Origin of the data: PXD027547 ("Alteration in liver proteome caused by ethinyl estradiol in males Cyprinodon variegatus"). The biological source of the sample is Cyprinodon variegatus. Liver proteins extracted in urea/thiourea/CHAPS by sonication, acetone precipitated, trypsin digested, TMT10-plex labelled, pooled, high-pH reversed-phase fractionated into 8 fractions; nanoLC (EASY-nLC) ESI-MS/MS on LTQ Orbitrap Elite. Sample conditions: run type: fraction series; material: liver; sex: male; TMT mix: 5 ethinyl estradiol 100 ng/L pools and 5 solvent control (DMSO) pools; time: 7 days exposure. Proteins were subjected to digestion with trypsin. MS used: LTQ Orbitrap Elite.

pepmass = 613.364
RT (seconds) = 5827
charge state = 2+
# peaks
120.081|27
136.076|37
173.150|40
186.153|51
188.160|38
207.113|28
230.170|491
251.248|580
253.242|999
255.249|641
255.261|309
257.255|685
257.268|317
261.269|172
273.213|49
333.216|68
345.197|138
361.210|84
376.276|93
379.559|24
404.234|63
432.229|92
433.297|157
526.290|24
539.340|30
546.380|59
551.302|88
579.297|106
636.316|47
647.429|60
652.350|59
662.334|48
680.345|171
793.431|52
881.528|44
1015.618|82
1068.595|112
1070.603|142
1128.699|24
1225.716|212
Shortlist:
1. [TMT6plex]-DSFTIGK[TMT6plex] 0.75
2. another sequence or form 0.25
Neutral mass: 1224.713 Da
Fragment ions: 120.081 (F immonium); 230.170 (intact tag); 345.197 (b1+); 376.276 (y1+); 404.234 (a2+); 432.229 (b2+); 433.297 (y2+); 546.380 (y3+); 551.302 (a3+); 579.297 (b3+); 647.429 (y4+); 652.350 (a4+); 662.334 (b4-H2O+); 680.345 (b4+); 793.431 (b5+); 881.528 (y6+); 1225.716 (p+)